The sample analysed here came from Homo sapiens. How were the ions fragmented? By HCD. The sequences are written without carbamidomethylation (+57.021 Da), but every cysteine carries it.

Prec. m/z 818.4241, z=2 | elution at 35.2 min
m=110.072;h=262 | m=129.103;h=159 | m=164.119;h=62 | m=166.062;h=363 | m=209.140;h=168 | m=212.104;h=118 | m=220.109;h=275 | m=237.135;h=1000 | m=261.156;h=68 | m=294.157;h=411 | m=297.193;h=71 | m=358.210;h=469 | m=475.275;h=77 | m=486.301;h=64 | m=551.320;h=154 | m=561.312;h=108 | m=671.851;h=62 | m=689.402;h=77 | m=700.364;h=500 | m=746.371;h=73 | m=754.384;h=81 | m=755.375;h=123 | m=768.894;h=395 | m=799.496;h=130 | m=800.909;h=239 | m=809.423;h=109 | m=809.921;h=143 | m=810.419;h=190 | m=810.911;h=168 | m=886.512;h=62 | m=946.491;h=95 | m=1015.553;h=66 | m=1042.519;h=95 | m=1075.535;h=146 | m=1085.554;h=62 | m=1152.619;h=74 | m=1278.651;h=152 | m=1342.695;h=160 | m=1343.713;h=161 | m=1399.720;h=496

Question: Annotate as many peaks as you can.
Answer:
y(2) +NK 261.156
y(3) +P 358.210
y(4) +K 486.301
y(9) 946.491
y(10) +Q(deam) 1075.535
y(13) +PGI 1342.695
y(13)^2+ 671.851
y(14) +G 1399.720
y(14)^2+ 700.364
y(15)^2+ +H 768.894
b(2) +VH 237.135
b(3) +G 294.157
b(6) +PGI 561.312
b(13) 1278.651
y(1)-18 129.103
a(2) 209.140
precursor-18^2+ 809.423
precursor-17^2+ 809.921
int PN 212.104
imm. H 110.072
precursor-17^2+ iso1 810.419

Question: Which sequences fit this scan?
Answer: VHGPGIQ(deam)SGTTNKPNK, probability 95%

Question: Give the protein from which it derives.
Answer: Filamin-A (FLNA, P21333), residues 1360 to 1375.

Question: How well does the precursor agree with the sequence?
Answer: m/z calculated: 818.4261. Resulting error: -2.4 ppm.